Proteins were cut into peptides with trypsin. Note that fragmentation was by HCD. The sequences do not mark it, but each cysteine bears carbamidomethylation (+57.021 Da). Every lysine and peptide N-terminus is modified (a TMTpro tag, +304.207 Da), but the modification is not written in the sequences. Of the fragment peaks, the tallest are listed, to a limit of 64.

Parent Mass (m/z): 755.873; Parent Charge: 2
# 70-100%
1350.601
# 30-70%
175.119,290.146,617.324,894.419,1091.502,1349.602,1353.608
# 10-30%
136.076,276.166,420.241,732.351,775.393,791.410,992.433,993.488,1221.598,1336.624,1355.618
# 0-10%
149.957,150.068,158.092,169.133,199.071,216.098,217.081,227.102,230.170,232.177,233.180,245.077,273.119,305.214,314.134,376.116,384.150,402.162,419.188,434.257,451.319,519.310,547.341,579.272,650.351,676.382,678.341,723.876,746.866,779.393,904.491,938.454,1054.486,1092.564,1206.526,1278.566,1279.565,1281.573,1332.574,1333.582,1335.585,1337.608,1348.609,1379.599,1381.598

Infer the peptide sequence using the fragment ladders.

The precursor appears at m/z 755.873 with charge 2+; its neutral mass is 1509.731 Da.

y series | from C-terminus | start H2O + H+ (19.018):
y1 175.119: +156.101 = R
y2 290.146: +115.027 = D
y3 419.188: +129.042 = E
y5 617.324: +198.136 = a gap consistent with V + V
y6 732.351: +115.027 = D
y8 992.433: +260.082 = a gap, perhaps E + M
y9 1091.502: +99.069 = V
Going from the last y ion to the whole peptide (MH+): 419.24 = D with the terminal +304.21

We read the b series from the N-terminus, starting from a proton (1.007):
b1 420.241: +419.234 = D with the terminal +304.21
b2 519.310: +99.069 = V
b3 650.351: +131.041 = M
b4 779.393: +129.042 = E
b5 894.419: +115.026 = D
b6 993.488: +99.069 = V
b7 1092.564: +99.076 = V
b8 1221.598: +129.034 = E
b9 1336.624: +115.026 = D
MH+ minus water minus the last b ion: 156.10 = R

The spectrum matches DVMEDVVEDR, whose calculated mass is 1509.731 Da.

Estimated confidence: firm
Identified fragments: {"158.092": "y1-NH3", "175.119": "y1", "217.081": "internal ED-CO", "245.077": "internal ED", "273.119": "y2-NH3", "290.146": "y2", "305.214": "tag ion", "376.116": "internal MED", "402.162": "y3-NH3", "419.188": "y3", "420.241": "b1", "519.310": "b2", "617.324": "y5", "650.351": "b3", "732.351": "y6", "746.866": "precursor-H2O++", "779.393": "b4", "894.419": "b5", "992.433": "y8", "993.488": "b6", "1091.502": "y9", "1092.564": "b7", "1221.598": "b8", "1336.624": "b9"}